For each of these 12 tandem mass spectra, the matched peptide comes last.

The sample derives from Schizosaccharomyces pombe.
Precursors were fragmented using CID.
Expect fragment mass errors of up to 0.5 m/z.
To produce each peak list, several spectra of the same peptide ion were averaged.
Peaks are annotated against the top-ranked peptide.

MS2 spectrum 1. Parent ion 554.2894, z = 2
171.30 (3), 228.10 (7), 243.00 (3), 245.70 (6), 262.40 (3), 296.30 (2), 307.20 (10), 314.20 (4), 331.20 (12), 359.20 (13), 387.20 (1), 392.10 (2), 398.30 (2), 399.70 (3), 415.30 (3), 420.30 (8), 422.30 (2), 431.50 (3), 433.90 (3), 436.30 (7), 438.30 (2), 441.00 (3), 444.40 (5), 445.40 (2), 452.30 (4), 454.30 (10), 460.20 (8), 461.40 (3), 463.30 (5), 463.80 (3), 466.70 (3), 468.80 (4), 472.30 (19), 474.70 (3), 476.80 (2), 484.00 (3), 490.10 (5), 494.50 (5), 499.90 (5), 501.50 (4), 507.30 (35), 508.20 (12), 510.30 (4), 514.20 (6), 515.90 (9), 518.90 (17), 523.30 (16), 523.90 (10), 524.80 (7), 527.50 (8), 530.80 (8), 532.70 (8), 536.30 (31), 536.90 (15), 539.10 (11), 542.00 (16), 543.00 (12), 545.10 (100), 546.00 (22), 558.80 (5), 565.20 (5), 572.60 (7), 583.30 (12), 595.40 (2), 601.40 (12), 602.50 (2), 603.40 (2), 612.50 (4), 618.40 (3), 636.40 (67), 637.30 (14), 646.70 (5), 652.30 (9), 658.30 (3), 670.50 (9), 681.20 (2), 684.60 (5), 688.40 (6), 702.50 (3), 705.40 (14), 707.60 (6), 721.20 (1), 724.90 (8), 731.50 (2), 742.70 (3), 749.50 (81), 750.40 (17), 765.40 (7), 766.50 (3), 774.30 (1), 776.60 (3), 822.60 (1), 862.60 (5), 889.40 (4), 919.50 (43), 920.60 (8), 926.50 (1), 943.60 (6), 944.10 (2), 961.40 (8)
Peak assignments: 228.10 [b3-H2O] | 307.20 [y2] | 331.20 [a4] | 359.20 [b4] | 420.30 [y3] | 454.30 [b5-H2O] | 472.30 [b5] | 507.30 [y4] | 508.20 [y4 isotope] | 545.10 [p-H2O 2+] | 583.30 [b6-H2O] | 601.40 [b6] | 602.50 [b6 isotope] | 618.40 [y5-H2O] | 636.40 [y5] | 637.30 [y5 isotope] | 688.40 [b7] | 749.50 [y6] | 750.40 [y6 isotope] | 862.60 [y7] | 919.50 [y8] | 920.60 [y8 isotope] | 961.40 [b9]
ID: STGLLESLC[Carbamidomethyl]K (secure, 99%)
Calculated mass: 1106.5642 Da; Cleavages seen: 8 of 9; Stretches of unproven order: S1-T2

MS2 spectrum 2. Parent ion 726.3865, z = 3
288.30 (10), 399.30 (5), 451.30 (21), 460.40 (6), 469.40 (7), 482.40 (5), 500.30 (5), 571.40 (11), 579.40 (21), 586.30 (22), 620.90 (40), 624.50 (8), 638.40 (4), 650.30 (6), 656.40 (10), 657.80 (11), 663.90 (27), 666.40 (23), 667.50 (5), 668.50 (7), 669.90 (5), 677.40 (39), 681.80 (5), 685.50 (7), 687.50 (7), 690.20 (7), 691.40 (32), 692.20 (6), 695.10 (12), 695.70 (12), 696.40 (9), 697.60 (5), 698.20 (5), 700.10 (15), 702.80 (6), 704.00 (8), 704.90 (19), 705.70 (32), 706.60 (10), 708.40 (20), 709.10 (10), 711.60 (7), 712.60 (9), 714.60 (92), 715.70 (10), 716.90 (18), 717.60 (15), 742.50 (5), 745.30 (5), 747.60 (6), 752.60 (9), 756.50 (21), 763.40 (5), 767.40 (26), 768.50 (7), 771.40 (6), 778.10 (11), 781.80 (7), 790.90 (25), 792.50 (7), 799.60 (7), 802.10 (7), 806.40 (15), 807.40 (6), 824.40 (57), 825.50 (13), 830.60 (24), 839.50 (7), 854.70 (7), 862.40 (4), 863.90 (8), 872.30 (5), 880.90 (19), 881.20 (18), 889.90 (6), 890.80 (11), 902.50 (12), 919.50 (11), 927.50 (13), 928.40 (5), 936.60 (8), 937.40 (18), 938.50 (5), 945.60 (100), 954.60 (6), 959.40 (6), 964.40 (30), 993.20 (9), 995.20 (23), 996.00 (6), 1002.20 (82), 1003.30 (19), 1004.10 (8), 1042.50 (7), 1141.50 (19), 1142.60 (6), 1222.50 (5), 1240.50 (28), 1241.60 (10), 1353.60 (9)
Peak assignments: 288.30 [y2] | 399.30 [b4] | 451.30 [y3] | 469.40 [y8 2+] | 500.30 [b5] | 571.40 [b12 2+] | 579.40 [y4] | 620.90 [b13 2+] | 638.40 [b7-H2O] | 656.40 [b7] | 666.40 [y5] | 667.50 [y5 isotope] | 677.40 [b14 2+] | 704.00 [y13 2+] | 705.70 [b15 2+] | 756.50 [b16 2+] | 767.40 [y6] | 768.50 [y6 isotope] | 771.40 [b8] | 790.90 [b17-H2O 2+] | 806.40 [y7-H2O] | 824.40 [y7] | 825.50 [y7 isotope] | 830.60 [y16-H2O 2+] | 839.50 [y16 2+] | 863.90 [b18 2+] | 889.90 [y17 2+] | 919.50 [y8-H2O] | 927.50 [b10] | 928.40 [b10 isotope] | 937.40 [y8] | 938.50 [y8 isotope] | 945.60 [b19 2+] | 954.60 [y18 2+] | 993.20 [b20-H2O 2+] | 995.20 [y19-H2O 2+] | 1002.20 [b20 2+] | 1042.50 [b11] | 1141.50 [b12] | 1142.60 [b12 isotope] | 1240.50 [b13] | 1241.60 [b13 isotope] | 1353.60 [b14]
ID: VAVETGVDGVDVVIGTSQYLR (secure, 99%)
Calculated mass: 2176.1376 Da; Cleavages seen: 16 of 20; Stretches of unproven order: V1-V3, G6-V7, G9-V10

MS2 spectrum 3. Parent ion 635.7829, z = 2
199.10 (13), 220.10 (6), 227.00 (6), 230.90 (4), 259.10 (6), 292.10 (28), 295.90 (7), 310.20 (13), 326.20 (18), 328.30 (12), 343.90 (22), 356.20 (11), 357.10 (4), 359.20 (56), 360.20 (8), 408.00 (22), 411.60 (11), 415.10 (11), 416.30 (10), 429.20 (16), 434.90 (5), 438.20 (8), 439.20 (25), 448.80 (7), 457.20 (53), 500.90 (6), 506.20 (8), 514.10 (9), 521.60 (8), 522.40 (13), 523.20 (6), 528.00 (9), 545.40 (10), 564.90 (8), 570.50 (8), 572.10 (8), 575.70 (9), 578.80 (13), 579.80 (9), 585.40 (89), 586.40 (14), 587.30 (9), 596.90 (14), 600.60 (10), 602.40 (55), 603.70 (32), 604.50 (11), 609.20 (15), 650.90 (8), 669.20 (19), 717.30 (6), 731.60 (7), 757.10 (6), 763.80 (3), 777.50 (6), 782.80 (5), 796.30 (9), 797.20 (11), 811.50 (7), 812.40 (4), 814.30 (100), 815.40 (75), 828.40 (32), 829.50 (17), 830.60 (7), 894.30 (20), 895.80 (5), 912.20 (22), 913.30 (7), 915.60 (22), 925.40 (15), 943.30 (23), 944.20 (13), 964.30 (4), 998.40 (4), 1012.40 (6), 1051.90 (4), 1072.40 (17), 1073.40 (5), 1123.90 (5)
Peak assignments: 199.10 [b2] | 310.20 [b3-H2O] | 328.30 [b3] | 359.20 [y3] | 360.20 [y3 isotope] | 429.20 [a4] | 439.20 [b4-H2O] | 457.20 [b4] | 545.40 [y4] | 585.40 [y10 2+] | 602.40 [y5] | 669.20 [b6] | 717.30 [y6] | 796.30 [y7-H2O] | 797.20 [y7-NH3] | 814.30 [y7] | 894.30 [b8-H2O] | 912.20 [b8] | 913.30 [b8 isotope] | 925.40 [y8-H2O] | 943.30 [y8] | 944.20 [y8 isotope] | 1072.40 [y9] | 1073.40 [y9 isotope]
ID: TPEEPDGWPDK (secure, 99%)
Calculated mass: 1269.5513 Da; Cleavages seen: 8 of 10; Stretches of unproven order: P9-K11

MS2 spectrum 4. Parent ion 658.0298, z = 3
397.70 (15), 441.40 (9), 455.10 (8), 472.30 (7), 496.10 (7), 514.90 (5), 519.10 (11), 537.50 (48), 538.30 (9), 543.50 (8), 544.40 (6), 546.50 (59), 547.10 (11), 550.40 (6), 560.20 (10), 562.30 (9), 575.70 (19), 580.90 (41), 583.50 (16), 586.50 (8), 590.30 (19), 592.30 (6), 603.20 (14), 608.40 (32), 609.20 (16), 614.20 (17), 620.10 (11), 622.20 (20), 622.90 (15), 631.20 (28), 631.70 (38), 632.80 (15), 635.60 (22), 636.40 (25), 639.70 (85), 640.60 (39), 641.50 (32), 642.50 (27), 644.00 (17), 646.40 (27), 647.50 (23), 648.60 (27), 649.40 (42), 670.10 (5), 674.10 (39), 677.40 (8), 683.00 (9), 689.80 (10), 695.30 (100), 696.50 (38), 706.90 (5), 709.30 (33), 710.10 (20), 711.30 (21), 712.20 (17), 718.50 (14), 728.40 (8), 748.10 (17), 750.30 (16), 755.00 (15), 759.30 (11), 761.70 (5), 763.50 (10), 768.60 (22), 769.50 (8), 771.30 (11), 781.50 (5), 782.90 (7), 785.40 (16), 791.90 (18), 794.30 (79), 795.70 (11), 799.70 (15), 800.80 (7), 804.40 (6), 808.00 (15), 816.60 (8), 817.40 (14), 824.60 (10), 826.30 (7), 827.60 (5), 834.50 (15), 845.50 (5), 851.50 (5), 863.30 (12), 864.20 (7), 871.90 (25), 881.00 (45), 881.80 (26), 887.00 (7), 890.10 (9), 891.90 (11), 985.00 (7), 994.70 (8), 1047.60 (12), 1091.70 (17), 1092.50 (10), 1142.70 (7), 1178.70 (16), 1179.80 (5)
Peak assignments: 441.40 [b10 2+] | 537.50 [y5] | 546.50 [y11 2+] | 580.90 [b13-H2O 2+] | 583.50 [b6] | 590.30 [b13 2+ or y6-H2O] | 603.20 [y12 2+] | 608.40 [y6] | 631.70 [y13 2+] | 639.70 [b14 2+] | 674.10 [b15-H2O 2+] | 677.40 [y7-H2O] | 683.00 [b15 2+] | 695.30 [y7 or y15 2+] | 718.50 [b16 2+] | 768.60 [b9] | 769.50 [b9 isotope] | 794.30 [y8] | 994.70 [y10] | 1091.70 [y11] | 1092.50 [y11 isotope] | 1178.70 [b13] | 1179.80 [b13 isotope]
ID: VLELGAGAGLPSIVSAFDGAK (secure, 99%)
Calculated mass: 1971.0677 Da; Cleavages seen: 9 of 20; Stretches of unproven order: V1-A6, G7-A8, S12-I13, F17-K21

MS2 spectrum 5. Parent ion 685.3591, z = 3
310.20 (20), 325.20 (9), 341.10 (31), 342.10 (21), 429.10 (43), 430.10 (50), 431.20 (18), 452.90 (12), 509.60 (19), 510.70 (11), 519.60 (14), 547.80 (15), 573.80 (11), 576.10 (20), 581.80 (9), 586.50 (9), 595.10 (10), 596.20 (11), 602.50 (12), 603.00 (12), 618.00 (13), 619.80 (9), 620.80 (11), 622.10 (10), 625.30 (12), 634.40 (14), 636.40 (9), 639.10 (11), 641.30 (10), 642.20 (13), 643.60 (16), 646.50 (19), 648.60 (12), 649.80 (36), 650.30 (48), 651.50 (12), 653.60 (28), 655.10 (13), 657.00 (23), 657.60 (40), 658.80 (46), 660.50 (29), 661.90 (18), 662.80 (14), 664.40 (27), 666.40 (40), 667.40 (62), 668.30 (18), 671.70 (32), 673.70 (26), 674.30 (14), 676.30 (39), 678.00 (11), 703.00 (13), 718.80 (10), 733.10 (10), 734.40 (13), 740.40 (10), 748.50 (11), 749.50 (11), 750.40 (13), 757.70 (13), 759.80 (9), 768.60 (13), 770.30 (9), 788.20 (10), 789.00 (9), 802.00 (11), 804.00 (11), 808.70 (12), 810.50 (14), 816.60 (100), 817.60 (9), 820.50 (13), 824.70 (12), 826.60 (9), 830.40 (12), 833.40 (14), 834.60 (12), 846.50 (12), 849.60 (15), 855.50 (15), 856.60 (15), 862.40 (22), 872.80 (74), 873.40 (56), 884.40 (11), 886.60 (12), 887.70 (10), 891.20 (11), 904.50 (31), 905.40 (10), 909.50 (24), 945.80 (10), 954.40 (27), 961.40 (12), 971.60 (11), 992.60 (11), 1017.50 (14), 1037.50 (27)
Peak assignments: 310.20 [y2] | 452.90 [b9 2+] | 576.10 [y9 2+] | 650.30 [y5] | 703.00 [b13 2+] | 816.60 [b15 2+] | 833.40 [b8] | 872.80 [b16 2+] | 904.50 [b9] | 905.40 [b9 isotope] | 909.50 [y7] | 1017.50 [b10] | 1037.50 [y8]
ID: VPSTGVEYAIQC[Carbamidomethyl]VNLLYK (probable, 90%)
Calculated mass: 2053.0554 Da; Cleavages seen: 7 of 17; Stretches of unproven order: V1-Y8, C12-V13, N14-L15, Y17-K18

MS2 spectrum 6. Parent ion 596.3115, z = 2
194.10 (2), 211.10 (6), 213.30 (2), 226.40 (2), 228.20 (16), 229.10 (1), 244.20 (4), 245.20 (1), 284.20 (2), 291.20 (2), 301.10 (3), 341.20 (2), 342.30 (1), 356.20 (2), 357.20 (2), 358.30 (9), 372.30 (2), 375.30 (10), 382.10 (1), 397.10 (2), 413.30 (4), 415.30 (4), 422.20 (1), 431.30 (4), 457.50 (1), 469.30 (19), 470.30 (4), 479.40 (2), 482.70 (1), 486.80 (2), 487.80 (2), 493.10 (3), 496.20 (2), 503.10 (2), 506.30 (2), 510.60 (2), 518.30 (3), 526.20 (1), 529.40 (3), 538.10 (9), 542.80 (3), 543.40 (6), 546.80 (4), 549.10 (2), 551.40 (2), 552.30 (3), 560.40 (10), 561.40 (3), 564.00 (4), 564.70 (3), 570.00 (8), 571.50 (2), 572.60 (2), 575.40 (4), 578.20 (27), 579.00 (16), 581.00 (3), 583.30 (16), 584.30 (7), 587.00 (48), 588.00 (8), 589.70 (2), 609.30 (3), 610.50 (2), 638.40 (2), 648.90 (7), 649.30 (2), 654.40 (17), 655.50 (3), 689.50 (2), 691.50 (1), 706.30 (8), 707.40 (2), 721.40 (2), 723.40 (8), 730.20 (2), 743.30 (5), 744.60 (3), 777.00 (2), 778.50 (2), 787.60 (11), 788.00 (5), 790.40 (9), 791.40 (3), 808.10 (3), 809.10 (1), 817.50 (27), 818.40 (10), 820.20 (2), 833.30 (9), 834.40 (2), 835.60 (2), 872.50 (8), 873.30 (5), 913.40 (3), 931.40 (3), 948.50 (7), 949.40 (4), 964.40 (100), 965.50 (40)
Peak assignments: 211.10 [b2-NH3] | 228.20 [b2] | 244.20 [y2] | 358.30 [b3-NH3] | 372.30 [y3] | 375.30 [b3] | 469.30 [y4] | 470.30 [y4 isotope] | 583.30 [y5] | 584.30 [y5 isotope] | 587.00 [p-H2O 2+] | 609.30 [b5] | 654.40 [y6] | 655.50 [y6 isotope] | 706.30 [b6-NH3] | 707.40 [b6-NH3 isotope] | 723.40 [b6] | 817.50 [y7] | 818.40 [y7 isotope] | 931.40 [b8-NH3] | 948.50 [b8] | 949.40 [b8 isotope] | 964.40 [y8] | 965.50 [y8 isotope]
ID: VQFYANPQPK (secure, 99%)
Calculated mass: 1190.6084 Da; Cleavages seen: 7 of 9; Stretches of unproven order: V1-Q2, P9-K10

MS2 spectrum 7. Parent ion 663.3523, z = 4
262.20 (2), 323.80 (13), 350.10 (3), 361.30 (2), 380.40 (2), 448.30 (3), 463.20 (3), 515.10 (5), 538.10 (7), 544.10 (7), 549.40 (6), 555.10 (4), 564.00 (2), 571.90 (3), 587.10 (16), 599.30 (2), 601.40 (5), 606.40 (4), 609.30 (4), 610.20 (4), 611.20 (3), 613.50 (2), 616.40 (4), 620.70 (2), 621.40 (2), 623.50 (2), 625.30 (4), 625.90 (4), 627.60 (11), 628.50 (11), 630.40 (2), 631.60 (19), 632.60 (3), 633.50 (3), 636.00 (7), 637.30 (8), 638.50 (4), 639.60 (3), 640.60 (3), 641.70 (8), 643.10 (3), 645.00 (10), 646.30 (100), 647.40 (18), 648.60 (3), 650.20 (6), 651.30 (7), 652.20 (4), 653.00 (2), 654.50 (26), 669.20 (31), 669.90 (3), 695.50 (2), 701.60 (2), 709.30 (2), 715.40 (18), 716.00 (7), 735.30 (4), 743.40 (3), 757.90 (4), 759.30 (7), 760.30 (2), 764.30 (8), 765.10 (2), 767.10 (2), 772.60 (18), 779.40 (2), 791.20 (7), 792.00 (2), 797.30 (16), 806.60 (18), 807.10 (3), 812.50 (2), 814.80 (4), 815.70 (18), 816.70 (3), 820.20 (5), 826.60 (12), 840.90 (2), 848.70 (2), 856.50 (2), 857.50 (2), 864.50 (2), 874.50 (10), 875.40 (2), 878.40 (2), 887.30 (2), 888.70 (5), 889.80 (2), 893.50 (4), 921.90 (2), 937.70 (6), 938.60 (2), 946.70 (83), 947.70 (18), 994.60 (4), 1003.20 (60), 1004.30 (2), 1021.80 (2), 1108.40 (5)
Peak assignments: 262.20 [y2] | 323.80 [y6 2+] | 448.30 [y4] | 549.40 [y5] | 616.40 [b5] | 631.60 [b16 3+] | 646.30 [y6] | 647.40 [y6 isotope] | 669.20 [b17 3+] | 715.40 [b12 2+] | 779.40 [b6] | 797.30 [b21 3+] | 806.60 [b14-H2O 2+] | 815.70 [b14 2+] | 874.50 [y8] | 875.40 [y8 isotope] | 946.70 [b16 2+] | 1003.20 [b17 2+]
ID: YKPINYPKPDNVLSFDIPTSVSR (secure, 99%)
Calculated mass: 2649.3803 Da; Cleavages seen: 10 of 22; Stretches of unproven order: Y1-N5, P7-V12, L13-S14, S20-V21, S22-R23

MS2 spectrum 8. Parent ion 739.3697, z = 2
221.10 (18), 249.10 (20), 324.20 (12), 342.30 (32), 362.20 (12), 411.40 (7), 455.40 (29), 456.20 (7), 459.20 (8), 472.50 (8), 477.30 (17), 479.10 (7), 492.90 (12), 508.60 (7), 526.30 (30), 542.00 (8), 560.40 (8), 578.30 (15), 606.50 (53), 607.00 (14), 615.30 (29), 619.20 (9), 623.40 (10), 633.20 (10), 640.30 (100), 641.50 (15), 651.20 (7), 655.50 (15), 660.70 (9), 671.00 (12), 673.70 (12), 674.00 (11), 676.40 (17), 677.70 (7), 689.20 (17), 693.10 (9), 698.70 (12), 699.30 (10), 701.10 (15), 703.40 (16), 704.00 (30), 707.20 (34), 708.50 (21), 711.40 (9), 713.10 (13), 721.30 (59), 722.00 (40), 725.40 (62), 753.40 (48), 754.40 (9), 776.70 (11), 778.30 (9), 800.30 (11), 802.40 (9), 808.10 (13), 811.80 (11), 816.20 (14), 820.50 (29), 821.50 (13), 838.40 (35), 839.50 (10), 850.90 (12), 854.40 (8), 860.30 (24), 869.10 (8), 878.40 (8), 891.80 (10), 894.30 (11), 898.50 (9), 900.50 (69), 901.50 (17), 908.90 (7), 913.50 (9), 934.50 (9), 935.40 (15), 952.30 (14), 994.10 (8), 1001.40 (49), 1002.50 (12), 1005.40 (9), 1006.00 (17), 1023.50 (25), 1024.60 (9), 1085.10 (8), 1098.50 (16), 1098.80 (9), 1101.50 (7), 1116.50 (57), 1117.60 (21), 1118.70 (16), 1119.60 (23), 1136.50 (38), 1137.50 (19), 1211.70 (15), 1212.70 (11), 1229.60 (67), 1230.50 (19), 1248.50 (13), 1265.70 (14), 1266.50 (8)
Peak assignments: 221.10 [a2] | 249.10 [b2] | 342.30 [y3] | 362.20 [b3] | 459.20 [b4-H2O] | 477.30 [b4] | 526.30 [y5] | 578.30 [b5] | 615.30 [y11 2+] | 640.30 [y6] | 725.40 [b6] | 753.40 [y7] | 754.40 [y7 isotope] | 820.50 [b7-H2O] | 821.50 [b7-H2O isotope] | 838.40 [b7] | 839.50 [b7 isotope] | 900.50 [y8] | 901.50 [y8 isotope] | 934.50 [b8-H2O] | 935.40 [b8-NH3] | 1001.40 [y9] | 1002.50 [y9 isotope] | 1005.40 [b9-H2O] | 1023.50 [b9] | 1024.60 [b9 isotope] | 1098.50 [y10-H2O] | 1116.50 [y10] | 1117.60 [y10 isotope] | 1119.60 [b10-NH3] | 1136.50 [b10] | 1137.50 [b10 isotope] | 1229.60 [y11] | 1230.50 [y11 isotope] | 1265.70 [b11] | 1266.50 [b11 isotope]
ID: TFLDTFLNAIEGH (secure, 99%)
Calculated mass: 1476.7249 Da; Cleavages seen: 10 of 12; Stretches of unproven order: T1-F2, G12-H13

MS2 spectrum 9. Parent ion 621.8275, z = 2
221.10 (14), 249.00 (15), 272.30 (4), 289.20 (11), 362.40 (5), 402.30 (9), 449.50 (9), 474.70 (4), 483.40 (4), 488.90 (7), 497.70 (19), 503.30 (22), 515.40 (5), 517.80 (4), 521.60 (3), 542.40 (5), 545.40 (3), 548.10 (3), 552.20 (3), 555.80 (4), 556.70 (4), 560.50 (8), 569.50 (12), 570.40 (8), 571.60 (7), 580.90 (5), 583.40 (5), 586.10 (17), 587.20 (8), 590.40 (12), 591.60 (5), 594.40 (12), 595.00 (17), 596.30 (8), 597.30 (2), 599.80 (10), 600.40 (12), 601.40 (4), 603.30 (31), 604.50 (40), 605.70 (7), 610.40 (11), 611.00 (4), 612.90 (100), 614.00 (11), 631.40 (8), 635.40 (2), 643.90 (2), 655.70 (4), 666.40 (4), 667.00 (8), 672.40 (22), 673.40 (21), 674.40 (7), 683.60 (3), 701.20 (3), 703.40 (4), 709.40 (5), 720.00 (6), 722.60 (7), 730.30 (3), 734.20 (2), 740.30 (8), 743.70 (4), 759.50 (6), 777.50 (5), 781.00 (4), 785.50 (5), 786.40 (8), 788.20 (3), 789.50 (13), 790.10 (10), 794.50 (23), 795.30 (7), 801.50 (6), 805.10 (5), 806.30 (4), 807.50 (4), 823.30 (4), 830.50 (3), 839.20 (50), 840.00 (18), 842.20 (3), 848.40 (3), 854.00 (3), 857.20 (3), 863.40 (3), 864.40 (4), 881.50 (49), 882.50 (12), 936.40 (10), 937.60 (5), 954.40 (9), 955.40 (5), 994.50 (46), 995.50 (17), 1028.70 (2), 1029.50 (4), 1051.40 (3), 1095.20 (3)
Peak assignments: 221.10 [a2] | 249.00 [b2] | 289.20 [y2] | 402.30 [y3] | 497.70 [y8 2+] | 503.30 [y4] | 612.90 [p-H2O 2+] | 631.40 [y5] | 740.30 [b6] | 794.50 [y6] | 863.40 [y7-H2O] | 864.40 [y7-NH3] | 881.50 [y7] | 882.50 [y7 isotope] | 936.40 [b8-H2O] | 937.60 [b8-H2O isotope] | 954.40 [b8] | 955.40 [b8 isotope] | 994.50 [y8] | 995.50 [y8 isotope]
ID: TFLSYQTLNR (secure, 99%)
Calculated mass: 1241.6404 Da; Cleavages seen: 7 of 9; Stretches of unproven order: T1-F2, N9-R10

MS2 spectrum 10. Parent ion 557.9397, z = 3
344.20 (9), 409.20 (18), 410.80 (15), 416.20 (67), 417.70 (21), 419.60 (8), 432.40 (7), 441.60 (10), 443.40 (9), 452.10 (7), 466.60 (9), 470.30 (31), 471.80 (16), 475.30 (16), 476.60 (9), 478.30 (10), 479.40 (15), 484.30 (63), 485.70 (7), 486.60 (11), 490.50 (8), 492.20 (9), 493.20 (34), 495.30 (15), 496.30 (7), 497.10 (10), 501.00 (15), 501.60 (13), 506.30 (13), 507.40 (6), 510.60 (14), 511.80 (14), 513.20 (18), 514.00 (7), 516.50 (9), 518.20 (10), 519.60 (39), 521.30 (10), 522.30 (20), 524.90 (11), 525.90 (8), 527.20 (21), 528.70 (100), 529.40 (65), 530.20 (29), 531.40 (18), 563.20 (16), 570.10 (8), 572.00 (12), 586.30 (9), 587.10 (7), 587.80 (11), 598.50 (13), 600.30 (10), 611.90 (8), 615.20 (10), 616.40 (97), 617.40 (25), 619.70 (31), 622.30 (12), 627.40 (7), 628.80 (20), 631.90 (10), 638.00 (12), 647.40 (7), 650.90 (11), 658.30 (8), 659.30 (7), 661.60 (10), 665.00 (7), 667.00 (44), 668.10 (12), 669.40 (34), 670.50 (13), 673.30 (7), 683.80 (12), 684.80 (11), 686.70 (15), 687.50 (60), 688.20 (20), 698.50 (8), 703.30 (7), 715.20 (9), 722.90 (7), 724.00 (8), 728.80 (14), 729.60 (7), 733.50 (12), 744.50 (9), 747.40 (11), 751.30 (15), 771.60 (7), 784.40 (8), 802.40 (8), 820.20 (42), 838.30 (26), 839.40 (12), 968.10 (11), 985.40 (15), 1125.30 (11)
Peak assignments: 416.20 [y4] | 417.70 [y8 2+] | 484.30 [b10-H2O 2+] | 493.20 [b10 2+] | 528.70 [b11 2+] | 529.40 [y5] | 616.40 [y6] | 617.40 [y6 isotope] | 628.80 [b13 2+] | 687.50 [y7] | 751.30 [b8] | 838.30 [b9] | 839.40 [b9 isotope] | 985.40 [b10]
ID: TPM[Oxidation]GSFGGSFASLPATK (secure, 99%)
Calculated mass: 1670.7974 Da; Cleavages seen: 6 of 16; Stretches of unproven order: T1-G8, P14-K17

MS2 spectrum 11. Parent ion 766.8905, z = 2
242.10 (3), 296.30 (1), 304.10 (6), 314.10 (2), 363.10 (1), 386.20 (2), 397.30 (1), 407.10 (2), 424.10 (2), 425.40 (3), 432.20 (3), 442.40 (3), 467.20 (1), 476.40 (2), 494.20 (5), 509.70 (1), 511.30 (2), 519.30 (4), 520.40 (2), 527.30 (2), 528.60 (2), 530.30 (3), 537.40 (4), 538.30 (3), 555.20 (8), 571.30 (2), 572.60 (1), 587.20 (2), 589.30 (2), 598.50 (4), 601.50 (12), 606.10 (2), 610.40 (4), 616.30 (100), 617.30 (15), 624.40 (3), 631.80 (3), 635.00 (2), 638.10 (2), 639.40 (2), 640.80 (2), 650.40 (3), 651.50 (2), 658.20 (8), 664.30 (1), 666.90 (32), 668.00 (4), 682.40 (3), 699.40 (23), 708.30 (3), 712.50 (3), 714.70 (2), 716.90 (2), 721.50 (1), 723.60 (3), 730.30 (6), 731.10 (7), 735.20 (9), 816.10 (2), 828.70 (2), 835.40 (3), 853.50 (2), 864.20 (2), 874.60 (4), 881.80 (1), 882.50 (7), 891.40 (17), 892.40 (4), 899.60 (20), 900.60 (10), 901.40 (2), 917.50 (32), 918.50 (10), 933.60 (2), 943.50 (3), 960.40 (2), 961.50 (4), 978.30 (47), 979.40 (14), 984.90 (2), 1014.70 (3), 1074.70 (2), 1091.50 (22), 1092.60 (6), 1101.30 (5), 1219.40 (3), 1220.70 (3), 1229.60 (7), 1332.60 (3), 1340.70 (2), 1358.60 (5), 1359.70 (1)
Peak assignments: 304.10 [y2] | 432.20 [y3] | 519.30 [y4] | 555.20 [b5] | 601.50 [y10-H2O 2+] | 610.40 [y10 2+] | 616.30 [y5] | 617.30 [y5 isotope] | 624.40 [b6-H2O] | 666.90 [y11 2+] | 891.40 [y7] | 892.40 [y7 isotope] | 917.50 [b8] | 918.50 [b8 isotope] | 960.40 [y8-H2O] | 978.30 [y8] | 979.40 [y8 isotope] | 1091.50 [y9] | 1092.60 [y9 isotope] | 1229.60 [b11] | 1332.60 [y11] | 1340.70 [b12-H2O] | 1358.60 [b12] | 1359.70 [b12 isotope]
ID: TVLQLSQM[Oxidation]PSQER (secure, 99%)
Calculated mass: 1531.7664 Da; Cleavages seen: 10 of 12; Stretches of unproven order: T1-V2, Q7-M8

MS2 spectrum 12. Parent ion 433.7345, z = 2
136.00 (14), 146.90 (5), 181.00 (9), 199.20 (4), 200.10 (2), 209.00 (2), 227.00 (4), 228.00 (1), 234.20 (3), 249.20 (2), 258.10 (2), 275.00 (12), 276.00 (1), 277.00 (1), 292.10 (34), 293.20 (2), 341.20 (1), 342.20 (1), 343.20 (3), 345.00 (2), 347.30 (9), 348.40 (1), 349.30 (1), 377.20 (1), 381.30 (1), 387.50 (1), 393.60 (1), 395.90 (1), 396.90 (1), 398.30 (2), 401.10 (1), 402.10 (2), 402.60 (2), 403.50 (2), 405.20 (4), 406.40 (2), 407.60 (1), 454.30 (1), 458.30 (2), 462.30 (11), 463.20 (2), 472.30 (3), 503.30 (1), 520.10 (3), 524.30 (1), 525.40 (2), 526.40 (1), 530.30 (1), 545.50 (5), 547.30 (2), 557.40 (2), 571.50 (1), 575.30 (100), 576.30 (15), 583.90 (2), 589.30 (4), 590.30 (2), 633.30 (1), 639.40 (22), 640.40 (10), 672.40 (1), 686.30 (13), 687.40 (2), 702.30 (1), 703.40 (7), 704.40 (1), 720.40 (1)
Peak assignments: 234.20 [y2] | 275.00 [b2-NH3] | 292.10 [b2] | 347.30 [y3] | 405.20 [b3] | 462.30 [y4] | 463.20 [y4 isotope] | 520.10 [b4] | 575.30 [y5] | 576.30 [y5 isotope] | 686.30 [y6-NH3] | 687.40 [y6-NH3 isotope]
ID: YQIDISK (secure, 99%)
Calculated mass: 865.4545 Da; Cleavages seen: 4 of 6; Stretches of unproven order: Y1-Q2, S6-K7